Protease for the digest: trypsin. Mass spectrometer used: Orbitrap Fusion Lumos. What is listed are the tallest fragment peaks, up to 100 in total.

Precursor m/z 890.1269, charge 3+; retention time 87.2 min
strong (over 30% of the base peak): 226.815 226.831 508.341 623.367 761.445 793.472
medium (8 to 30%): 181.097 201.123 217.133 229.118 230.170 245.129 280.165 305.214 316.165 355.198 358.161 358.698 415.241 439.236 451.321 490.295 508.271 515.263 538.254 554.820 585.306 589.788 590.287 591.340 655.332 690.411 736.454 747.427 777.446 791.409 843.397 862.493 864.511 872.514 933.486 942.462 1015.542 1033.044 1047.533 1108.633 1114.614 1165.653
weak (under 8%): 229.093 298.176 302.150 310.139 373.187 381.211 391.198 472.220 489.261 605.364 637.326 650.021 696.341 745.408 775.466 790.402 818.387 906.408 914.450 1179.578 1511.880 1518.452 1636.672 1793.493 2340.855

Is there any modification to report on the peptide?
Yes. The peptide carries the following: a TMTpro tag on K23.

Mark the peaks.
793.472  y5
508.341  y2
623.367  y3
864.511  y6
451.321  y1
229.118  b2
736.454  y4
843.397  b8
1108.633  y8
538.254  b5-H2O
217.133  int(PF-CO)
554.820  y8++
355.198  int(PTVG)
358.161  b3
305.214  tag ion
280.165  int(PTV-H2O)
942.462  b9
585.306  int(PTVGMV)
316.165  int(PFA)
1165.653  y9
245.129  int(PF)
201.123  a2
655.332  b6
775.466  y5-H2O
605.364  y3-H2O
229.093  int(NN)
298.176  int(PTV)
373.187  int(GPFA)
302.150  int(GPF)

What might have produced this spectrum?
1. VEEPTVGMVFSVNNGPFAGLDGK[+304.2071]: 99%

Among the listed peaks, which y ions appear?
y1, y2, y3, y4, y5, y6, y8 and y9.

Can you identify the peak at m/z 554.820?
mz=554.820; ion=y8++; description=the last 8 residues (PFAGLDGK), charge 2+

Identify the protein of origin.
Large ribosomal subunit assembly factor BipA (typA, Q6MRF0), residues 304 to 326.